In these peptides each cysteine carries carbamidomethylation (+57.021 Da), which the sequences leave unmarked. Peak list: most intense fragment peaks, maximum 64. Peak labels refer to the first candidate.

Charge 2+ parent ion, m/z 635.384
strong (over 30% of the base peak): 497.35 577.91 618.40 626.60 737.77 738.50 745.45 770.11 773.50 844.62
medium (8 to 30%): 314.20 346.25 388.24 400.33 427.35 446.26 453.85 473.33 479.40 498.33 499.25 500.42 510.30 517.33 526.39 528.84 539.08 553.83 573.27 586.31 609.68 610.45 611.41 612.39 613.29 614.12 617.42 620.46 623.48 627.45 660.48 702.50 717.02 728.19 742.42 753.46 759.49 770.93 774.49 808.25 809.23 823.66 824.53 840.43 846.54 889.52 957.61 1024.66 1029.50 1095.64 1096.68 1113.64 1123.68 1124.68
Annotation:
| m/z | ion |
|---|---|
| 400.33 | y4 |
| 497.35 | y5 +P |
| 500.42 | y9 2+ |
| 1113.64 | y10 +N |
| 660.48 | b5 |
| 773.50 | b6 +L |
| 1024.66 | b9 +PPG |
| 1123.68 | b10 +V |
| 626.60 | precursor-H2O 2+ |
| 498.33 | y5 M+1 |
| 774.49 | b6 M+1 |
| 1124.68 | b10 M+1 |
Top candidate: RNIYILPPGVK, confident, 99%
Modified residues: none
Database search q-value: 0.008
Order not shown by the fragments: I3-I5, P8-G9

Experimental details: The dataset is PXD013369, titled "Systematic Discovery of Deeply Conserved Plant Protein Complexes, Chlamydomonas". Source organism: Chlamydomonas reinhardtii. Sample details: run type: fraction series; strain: UTEX 2337 (cell wall-less); material: whole cells; extract: nuclear extract (CelLytic PN kit); method: size exclusion fractionation (BioSep-SEC-s4000), Orbitrap Fusion; fraction: 34. Proteins were subjected to digestion with trypsin. The fragment scans are low resolution (about ±0.5 m/z).